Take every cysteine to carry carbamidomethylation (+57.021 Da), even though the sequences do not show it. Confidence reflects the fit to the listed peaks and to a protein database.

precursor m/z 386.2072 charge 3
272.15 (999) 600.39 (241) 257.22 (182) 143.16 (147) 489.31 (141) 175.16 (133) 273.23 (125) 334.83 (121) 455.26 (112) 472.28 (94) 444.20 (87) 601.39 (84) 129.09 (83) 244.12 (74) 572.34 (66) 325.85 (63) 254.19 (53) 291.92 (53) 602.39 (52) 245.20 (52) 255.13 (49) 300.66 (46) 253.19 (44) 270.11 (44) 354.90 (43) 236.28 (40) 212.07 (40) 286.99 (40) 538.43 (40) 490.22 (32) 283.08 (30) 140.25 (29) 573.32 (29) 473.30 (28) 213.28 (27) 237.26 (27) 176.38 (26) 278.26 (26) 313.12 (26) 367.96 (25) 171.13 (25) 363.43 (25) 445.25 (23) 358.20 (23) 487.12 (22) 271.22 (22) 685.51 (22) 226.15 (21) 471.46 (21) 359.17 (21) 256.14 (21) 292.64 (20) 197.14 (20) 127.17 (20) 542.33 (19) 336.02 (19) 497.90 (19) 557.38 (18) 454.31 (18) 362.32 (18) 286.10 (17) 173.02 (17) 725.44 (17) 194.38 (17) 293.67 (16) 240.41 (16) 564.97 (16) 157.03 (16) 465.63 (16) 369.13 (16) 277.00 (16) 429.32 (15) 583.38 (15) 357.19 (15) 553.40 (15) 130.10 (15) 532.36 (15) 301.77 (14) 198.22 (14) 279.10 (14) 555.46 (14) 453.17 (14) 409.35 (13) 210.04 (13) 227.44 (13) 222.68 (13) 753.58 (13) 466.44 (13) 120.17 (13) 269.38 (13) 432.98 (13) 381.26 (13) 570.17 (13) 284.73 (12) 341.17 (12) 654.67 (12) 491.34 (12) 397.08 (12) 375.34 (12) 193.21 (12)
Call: LRDSQLGDPR
Posterior probability: 0.99
Theoretical neutral mass: 1155.5996 Da | Precursor error: +0.1 ppm | Explained intensity: 42% | Cleavages seen: 5 of 9 | Residues whose order the peaks leave open: L1-S4, G7-D8
Interpreted peaks:
175.16	y1+
272.15	y2+
444.20	y4+
472.28	b4+
600.39	b5+
300.66	b5++
254.19	y2-H2O+
253.19	b2-NH3+
455.26	b4-NH3+
445.25	y4+ 13C
473.30	b4+ 13C
601.39	b5+ 13C

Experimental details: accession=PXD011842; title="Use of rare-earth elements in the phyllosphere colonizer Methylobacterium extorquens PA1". Sampled organism(s): Methylorubrum extorquens PA1. Sample details: strain: PA1; material: bacterial cells. The protease used was trypsin. Fragmentation: HCD; instrument: Orbitrap Fusion. Low-resolution MS/MS; allow 0.5 m/z on fragment masses.